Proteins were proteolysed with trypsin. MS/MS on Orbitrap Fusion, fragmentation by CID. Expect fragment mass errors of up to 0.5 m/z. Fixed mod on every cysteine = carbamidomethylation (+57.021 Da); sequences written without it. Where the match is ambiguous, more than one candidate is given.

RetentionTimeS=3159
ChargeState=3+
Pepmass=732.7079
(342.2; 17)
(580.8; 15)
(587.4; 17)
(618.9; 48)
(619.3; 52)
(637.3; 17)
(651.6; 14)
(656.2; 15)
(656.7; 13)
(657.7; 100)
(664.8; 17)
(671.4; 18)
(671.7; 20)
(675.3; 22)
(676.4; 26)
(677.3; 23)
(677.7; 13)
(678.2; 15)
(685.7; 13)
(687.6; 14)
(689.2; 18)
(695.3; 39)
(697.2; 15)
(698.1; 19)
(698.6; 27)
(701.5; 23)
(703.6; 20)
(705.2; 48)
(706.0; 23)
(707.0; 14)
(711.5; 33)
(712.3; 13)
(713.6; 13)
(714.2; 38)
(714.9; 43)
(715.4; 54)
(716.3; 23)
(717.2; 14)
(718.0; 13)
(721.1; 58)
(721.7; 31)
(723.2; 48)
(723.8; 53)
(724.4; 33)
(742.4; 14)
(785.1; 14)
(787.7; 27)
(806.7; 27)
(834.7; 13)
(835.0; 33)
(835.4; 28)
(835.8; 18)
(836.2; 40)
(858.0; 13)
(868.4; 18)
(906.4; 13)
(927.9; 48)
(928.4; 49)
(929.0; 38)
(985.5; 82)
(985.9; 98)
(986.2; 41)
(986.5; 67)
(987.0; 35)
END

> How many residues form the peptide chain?
Number of residues: 19.

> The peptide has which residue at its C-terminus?
R, arginine.

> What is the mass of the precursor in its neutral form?
Neutral mass: 2195.102 Da; formula: (m/z − 1.00728) × 3.

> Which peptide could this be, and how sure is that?
LLDWGEEGHRSEAEIVSLR
Confidence in the match: 99%
Close rivals: nothing close

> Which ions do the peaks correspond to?
b3	342.2
y5	587.4
y16^3+	619.3
y17^3+	657.7
y12^2+	677.7
y18^3+	695.3
b12^2+	705.2
b6	714.2
y13^2+	742.4
y7	787.7
y14^2+	806.7
y15^2+	835.0
y16^2+	928.4
y17^2+	985.9

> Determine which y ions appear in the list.
y5, y7, y12, y13, y14, y15, y16, y17 and y18.

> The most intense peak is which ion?
Assignment for m/z 657.7: y17^3+, i.e. the last 17 residues (DWGEEGHRSEAEIVSLR), charge 3+.

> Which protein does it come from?
Serine/threonine-protein kinase 52 (CBC2, Q9FGB1), residues 110 to 128.

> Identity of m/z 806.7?
m/z 806.7 corresponds to y14^2+, i.e. the last 14 residues (EEGHRSEAEIVSLR), charge 2+.